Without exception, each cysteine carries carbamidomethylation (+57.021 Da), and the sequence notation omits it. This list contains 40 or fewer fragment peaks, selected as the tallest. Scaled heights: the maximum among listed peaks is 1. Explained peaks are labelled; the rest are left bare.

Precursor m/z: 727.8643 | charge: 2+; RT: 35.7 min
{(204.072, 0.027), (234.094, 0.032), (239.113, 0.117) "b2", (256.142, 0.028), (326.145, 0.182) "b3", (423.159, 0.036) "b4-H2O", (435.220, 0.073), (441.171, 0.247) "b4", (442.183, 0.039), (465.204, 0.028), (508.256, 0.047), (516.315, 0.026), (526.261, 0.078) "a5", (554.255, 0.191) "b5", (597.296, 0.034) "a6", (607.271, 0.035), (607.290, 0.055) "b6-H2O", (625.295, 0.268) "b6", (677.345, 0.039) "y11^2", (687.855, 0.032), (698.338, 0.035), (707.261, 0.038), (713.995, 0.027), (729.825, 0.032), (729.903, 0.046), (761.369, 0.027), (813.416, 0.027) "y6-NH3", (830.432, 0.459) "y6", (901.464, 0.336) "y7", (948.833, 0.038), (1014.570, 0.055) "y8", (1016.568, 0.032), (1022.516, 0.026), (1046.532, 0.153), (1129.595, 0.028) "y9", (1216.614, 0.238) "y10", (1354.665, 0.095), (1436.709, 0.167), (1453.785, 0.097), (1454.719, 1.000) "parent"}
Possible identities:
#1 THSDIAPWICVR: 99%
PTMs: only the fixed ones
Formula: C64H99N19O18S
Mass error: +0.3 ppm
Explained intensity: 74%
Bonds covered: 6 of 11
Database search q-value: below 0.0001
Observed mass: 1453.714 Da

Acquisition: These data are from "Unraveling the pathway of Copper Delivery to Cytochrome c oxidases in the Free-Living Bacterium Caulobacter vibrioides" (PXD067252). The specimen is from Caulobacter vibrioides NA1000. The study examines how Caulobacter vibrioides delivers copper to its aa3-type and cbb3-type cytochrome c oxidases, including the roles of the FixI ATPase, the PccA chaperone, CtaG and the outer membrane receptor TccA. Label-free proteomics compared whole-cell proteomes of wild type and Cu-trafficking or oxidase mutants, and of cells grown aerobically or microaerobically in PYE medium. Recorded for this sample: strain: NA1000; material: whole cells. Digestion of the proteins employed trypsin. The measurements were made on timsTOF Pro.